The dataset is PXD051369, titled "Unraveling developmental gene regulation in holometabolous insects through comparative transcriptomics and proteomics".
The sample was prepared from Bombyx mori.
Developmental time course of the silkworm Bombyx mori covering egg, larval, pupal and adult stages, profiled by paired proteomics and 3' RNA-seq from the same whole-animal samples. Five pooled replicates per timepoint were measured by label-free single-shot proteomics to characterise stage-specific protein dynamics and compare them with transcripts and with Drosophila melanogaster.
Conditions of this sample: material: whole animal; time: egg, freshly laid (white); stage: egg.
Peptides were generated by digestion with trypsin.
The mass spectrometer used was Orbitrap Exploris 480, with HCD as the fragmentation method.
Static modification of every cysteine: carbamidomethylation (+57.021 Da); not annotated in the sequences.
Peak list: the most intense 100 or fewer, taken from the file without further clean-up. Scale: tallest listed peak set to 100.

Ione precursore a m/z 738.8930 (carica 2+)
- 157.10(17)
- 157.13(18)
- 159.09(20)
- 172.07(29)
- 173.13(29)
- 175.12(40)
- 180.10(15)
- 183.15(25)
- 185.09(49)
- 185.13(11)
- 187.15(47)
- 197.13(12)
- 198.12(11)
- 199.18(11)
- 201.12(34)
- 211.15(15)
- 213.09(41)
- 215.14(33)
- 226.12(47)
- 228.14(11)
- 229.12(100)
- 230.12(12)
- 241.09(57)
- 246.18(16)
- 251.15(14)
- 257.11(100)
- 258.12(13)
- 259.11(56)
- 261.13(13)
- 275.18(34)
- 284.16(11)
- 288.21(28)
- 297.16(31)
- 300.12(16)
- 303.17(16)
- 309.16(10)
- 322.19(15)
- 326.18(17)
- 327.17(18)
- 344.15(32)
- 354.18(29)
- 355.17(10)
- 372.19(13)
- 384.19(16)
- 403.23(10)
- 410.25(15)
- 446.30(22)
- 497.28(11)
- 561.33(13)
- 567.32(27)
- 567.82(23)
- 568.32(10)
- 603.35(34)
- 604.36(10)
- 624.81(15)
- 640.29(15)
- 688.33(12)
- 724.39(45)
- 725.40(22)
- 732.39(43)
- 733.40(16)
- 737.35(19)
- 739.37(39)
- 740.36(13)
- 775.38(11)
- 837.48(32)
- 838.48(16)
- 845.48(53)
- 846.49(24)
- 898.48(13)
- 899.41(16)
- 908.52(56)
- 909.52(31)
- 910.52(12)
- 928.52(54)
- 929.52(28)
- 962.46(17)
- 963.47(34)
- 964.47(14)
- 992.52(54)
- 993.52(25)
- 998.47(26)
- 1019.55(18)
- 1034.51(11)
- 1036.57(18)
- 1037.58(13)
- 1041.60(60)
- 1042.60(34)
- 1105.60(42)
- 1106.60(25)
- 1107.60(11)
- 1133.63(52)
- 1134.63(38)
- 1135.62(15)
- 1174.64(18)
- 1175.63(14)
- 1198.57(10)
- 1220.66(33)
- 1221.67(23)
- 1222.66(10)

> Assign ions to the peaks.
288.21 y2
403.23 y3
603.35 y5
732.39 y6
845.48 y7
992.52 y8
1105.60 y9
172.07 b2
259.11 b3
372.19 b4
928.52 y8-CH4SO
1041.60 y9-CH4SO
241.09 b3-H2O
354.18 b4-H2O
355.17 b4-NH3
604.36 y5 M+1
733.40 y6 M+1
846.49 y7 M+1
929.52 y8-CH4SO M+1
993.52 y8 M+1
1042.60 y9-CH4SO M+1
1106.60 y9 M+1
1107.60 y9 M+2

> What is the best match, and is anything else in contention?
GNSIIM(ox)LESLDRL
P(correct): 0.99

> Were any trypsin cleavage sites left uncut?
Missed cleavages: 1; C-terminal to R12.

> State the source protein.
Small nuclear ribonucleoprotein G (Q1HQ15), residues 64 to 76; it is shared, with other genes numbering 1.